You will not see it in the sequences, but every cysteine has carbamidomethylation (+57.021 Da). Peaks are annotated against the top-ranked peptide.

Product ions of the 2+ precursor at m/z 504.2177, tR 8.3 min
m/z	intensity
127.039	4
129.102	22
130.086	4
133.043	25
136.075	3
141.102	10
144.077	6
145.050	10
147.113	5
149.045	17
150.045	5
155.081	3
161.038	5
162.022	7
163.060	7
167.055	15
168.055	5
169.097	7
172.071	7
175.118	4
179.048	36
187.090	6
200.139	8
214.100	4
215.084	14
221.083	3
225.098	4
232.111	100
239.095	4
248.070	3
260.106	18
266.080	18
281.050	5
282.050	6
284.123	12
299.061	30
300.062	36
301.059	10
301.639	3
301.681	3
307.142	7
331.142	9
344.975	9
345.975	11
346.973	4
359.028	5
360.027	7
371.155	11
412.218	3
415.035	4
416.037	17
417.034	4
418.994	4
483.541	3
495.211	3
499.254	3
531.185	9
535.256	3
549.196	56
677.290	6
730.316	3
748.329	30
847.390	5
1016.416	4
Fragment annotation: a(1) = 133.043, internal PG = 155.081, y(1)-H2O = 161.038, y(1) = 179.048, internal AK = 200.139, a(2) = 232.111, y(2)-H2O = 248.070, b(2) = 260.106, y(2) = 266.080, internal PGE = 284.123, b(3) = 331.142, internal PGES = 371.155, internal KPGE = 412.218, p-H2O++ = 495.211, y(5)-H2O = 531.185, y(5) = 549.196, y(6) = 677.290, y(7)-H2O = 730.316, y(7) = 748.329, y(8) = 847.390
Assignment: CVAKPGESC (very strong)
Mods: only the fixed ones | Chemical formula: C39H66N12O15S2 | Calculated mass: 1006.4212 Da | Intensity explained: 51% | Protein's organism: Mus musculus | Observed mass: 1006.421 Da | Termini: one end was not made by the enzyme

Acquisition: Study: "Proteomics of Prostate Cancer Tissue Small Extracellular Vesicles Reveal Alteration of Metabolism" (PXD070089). The sample under study is from Mus musculus. The sample: material: prostate tissue small extracellular vesicles; extract: ultracentrifugation with iodixanol density cushion. Enzyme used for proteolysis: trypsin. Note that the data were acquired on Q Exactive HF with HCD fragmentation.